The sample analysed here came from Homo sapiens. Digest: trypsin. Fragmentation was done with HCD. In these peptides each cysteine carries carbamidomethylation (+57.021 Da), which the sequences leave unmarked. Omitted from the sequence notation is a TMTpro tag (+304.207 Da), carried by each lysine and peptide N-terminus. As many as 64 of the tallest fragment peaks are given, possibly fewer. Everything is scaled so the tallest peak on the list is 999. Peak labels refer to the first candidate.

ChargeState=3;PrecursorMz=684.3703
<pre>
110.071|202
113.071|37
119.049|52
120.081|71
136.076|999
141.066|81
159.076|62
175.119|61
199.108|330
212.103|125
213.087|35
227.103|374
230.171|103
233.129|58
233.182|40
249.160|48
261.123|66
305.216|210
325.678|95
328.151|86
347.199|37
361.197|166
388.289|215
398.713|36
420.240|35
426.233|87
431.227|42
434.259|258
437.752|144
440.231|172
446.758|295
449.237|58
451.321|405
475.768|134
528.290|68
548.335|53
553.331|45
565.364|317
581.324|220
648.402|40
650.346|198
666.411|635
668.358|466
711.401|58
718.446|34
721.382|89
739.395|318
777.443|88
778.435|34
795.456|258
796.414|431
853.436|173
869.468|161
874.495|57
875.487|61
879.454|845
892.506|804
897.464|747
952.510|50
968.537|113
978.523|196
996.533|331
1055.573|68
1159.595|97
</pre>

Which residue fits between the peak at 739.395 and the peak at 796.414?
The residue matching the gap of 57.019 is glycine (G), residue mass 57.021.

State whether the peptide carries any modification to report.
Modifications to report: none.

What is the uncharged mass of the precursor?
M = (m/z − 1.00728) × 3 = 2050.089 Da.

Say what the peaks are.
ion	m/z
imm F	120.081
imm Y	136.076
internal SA-18	141.066
internal SA	159.076
internal PE-28	199.108
internal PE	227.103
internal YP-28	233.129
internal YP	261.123
tag ion	305.216
internal PET	328.151
b1	434.259
y5-18^2	437.752
y5^2	446.758
y1	451.321
y6^2	528.290
y2-17	548.335
a2	553.331
y2	565.364
b2	581.324
y3-18	648.402
b3-18	650.346
y3	666.411
b3	668.358
a4	711.401
b4-18	721.382
b4	739.395
y4-18	777.443
y4-17	778.435
y4	795.456
b5	796.414
a6	869.468
y5-18	874.495
y5-17	875.487
b6-18	879.454
y5	892.506
b6	897.464
a7	968.537
b7-18	978.523
b7	996.533
y6	1055.573
b8	1159.595

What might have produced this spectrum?
EFSAGTVYPETNK
Est. probability: 99%
Competing matches: nothing close

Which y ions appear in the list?
y1, y2, y3, y4, y5 and y6.

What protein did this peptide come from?
NEDD4-binding protein 1 (N4BP1, O75113), residues 396 to 408.